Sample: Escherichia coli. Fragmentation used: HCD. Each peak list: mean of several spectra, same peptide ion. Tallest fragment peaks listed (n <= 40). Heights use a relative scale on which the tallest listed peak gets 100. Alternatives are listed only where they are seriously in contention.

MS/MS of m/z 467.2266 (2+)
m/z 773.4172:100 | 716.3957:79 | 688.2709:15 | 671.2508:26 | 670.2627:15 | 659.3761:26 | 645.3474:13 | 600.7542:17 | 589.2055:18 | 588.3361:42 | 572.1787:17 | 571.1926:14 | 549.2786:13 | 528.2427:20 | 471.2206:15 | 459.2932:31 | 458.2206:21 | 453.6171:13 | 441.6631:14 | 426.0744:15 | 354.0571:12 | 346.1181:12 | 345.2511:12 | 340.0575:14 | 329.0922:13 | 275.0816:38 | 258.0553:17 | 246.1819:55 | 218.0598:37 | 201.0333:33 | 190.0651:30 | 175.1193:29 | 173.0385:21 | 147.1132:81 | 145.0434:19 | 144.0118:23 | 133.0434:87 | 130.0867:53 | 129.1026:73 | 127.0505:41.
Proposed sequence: C[Carbamidomethyl]GGAENVVK
Confidence: very high
Chemical formula: C37H64N12O14S
Monoisotopic mass: 932.4386 Da
Matched intensity: 72%
Source protein: Prophage lipoprotein Bor homolog (borD, P77330)
Location: 58-66
Species: Escherichia coli
Fragment annotation:
m/z 773.4172:100 y8 | 716.3957:79 y7 | 688.2709:15 b7 | 671.2508:26 b7-NH3 | 670.2627:15 b7-H2O | 659.3761:26 y6 | 645.3474:13 ? | 600.7542:17 ? | 589.2055:18 b6 | 588.3361:42 y5 | 572.1787:17 b6-NH3 | 571.1926:14 b6-H2O | 549.2786:13 ? | 528.2427:20 ? | 471.2206:15 ? | 459.2932:31 y4 | 458.2206:21 parent-H2O++ | 453.6171:13 ? | 441.6631:14 ? | 426.0744:15 ? | 354.0571:12 ? | 346.1181:12 b4 | 345.2511:12 y3 | 340.0575:14 ? | 329.0922:13 ? | 275.0816:38 b3 | 258.0553:17 ? | 246.1819:55 y2 | 218.0598:37 b2 | 201.0333:33 ? | 190.0651:30 a2 | 175.1193:29 ? | 173.0385:21 ? | 147.1132:81 y1 | 145.0434:19 ? | 144.0118:23 ? | 133.0434:87 a1 | 130.0867:53 y1-NH3 | 129.1026:73 y1-H2O | 127.0505:41 ?.